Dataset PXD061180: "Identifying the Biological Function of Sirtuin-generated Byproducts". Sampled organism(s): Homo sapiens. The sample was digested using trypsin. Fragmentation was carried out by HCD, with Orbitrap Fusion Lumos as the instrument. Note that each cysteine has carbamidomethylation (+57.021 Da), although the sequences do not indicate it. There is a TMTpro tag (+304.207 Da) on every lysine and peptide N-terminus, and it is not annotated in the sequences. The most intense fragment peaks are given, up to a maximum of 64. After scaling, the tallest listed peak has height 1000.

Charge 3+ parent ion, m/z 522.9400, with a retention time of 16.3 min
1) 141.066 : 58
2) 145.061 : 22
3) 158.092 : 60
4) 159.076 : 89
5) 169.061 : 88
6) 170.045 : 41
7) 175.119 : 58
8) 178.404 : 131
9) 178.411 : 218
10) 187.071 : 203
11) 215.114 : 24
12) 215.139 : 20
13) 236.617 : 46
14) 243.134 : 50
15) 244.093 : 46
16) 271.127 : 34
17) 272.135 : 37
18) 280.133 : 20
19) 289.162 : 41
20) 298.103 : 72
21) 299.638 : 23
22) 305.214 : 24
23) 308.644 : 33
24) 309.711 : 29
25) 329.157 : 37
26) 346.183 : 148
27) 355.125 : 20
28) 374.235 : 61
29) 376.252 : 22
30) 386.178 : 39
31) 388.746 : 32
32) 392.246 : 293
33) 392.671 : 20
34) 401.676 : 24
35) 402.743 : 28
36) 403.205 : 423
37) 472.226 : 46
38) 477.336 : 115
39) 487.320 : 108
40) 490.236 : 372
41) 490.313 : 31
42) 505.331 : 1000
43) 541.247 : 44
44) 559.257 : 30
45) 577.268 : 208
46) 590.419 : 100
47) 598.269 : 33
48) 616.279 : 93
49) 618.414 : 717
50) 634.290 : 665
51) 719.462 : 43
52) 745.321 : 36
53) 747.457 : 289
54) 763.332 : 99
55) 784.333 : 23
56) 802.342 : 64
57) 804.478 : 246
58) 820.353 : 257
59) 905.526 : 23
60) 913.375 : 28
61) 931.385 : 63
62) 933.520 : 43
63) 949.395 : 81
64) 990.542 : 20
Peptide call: SLLEGEGSSGGGGR
Certainty: very strong
Formula: C57[13C]7H108N18[15N]2O25
Theoretical neutral mass: 1565.7970 Da
Matched intensity: 87%
Protein: Keratin, type I cytoskeletal 10 (KRT10, P13645)
Protein's organism: Homo sapiens
Observed mass: 1565.798 Da
Order taken from the database: none
Fragment annotation: 175.119 y1+; 289.162 y3+; 346.183 y4+; 403.205 y5+; 490.236 y6+; 577.268 y7+; 634.290 y8+; 763.332 y9+; 820.353 y10+; 949.395 y11+; 392.246 b1+; 505.331 b2+; 618.414 b3+; 747.457 b4+; 804.478 b5+; 933.520 b6+; 990.542 b7+; 158.092 y1-NH3+; 215.114 y2-NH3+; 272.135 y3-NH3+; 329.157 y4-NH3+; 386.178 y5-NH3+; 472.226 y6-H2O+; 236.617 y6-H2O++; 559.257 y7-H2O+; 280.133 y7-H2O++; 616.279 y8-H2O+; 308.644 y8-H2O++; 745.321 y9-H2O+; 802.342 y10-H2O+; 401.676 y10-H2O++; 931.385 y11-H2O+; 487.320 b2-H2O+; 477.336 a2+; 590.419 a3+; 719.462 a4+; 905.526 a6+; 145.061 internal-GS; 159.076 internal-EG-CO; 169.061 internal-EG-H2O; 187.071 internal-EG; 215.139 internal-LE-CO; 243.134 internal-LE; 244.093 internal-GEG; 305.214 tag ion